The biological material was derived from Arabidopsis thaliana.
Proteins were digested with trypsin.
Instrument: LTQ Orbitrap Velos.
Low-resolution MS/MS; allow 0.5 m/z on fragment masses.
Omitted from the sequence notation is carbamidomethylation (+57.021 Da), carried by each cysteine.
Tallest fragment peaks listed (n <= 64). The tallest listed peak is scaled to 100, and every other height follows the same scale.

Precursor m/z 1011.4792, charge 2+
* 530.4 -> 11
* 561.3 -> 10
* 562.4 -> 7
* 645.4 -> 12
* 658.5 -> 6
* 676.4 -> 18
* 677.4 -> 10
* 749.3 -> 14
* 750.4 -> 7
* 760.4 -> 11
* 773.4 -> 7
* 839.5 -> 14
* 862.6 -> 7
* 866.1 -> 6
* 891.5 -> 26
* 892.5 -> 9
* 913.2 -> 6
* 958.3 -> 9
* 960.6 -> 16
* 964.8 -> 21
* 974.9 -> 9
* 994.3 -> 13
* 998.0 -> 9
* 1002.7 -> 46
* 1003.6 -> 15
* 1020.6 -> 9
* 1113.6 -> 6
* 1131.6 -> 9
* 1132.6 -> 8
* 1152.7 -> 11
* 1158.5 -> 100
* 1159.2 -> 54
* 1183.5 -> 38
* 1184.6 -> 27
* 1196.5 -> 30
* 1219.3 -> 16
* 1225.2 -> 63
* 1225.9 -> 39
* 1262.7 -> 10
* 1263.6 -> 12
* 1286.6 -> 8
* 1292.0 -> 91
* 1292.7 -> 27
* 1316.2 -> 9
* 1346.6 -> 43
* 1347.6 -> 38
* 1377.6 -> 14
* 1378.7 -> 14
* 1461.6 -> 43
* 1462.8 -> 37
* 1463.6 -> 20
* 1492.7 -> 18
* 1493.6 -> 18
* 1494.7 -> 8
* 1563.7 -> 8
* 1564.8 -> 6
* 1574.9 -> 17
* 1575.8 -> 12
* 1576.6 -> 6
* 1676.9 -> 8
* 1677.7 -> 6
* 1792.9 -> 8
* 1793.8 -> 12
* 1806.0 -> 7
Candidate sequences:
1. KTAFIDYYEMDDALQAK: 0.99
PTMs: none
Formula: C91H136N20O30S
Monoisotopic mass: 2020.9452 Da
Error: -0.7 ppm
Precursor neutral mass: 2020.944 Da
Peak labels:
530.4,y5
561.3,b5
645.4,y6
658.5,b6-H2O
676.4,b6
677.4,b6 isotope
760.4,y7
773.4,b13-H2O²⁺
839.5,b7
891.5,y8
892.5,y8 isotope
1002.7,parent-H2O²⁺
1020.6,y9
1113.6,b9-H2O
1131.6,b9
1132.6,b9 isotope
1183.5,y10
1184.6,y10 isotope
1262.7,b10
1346.6,y11
1347.6,y11 isotope
1377.6,b11
1378.7,b11 isotope
1461.6,y12
1462.8,y12 isotope
1492.7,b12
1493.6,b12 isotope
1563.7,b13
1564.8,b13 isotope
1574.9,y13
1575.8,y13 isotope
1676.9,b14
1677.7,b14 isotope
1792.9,y15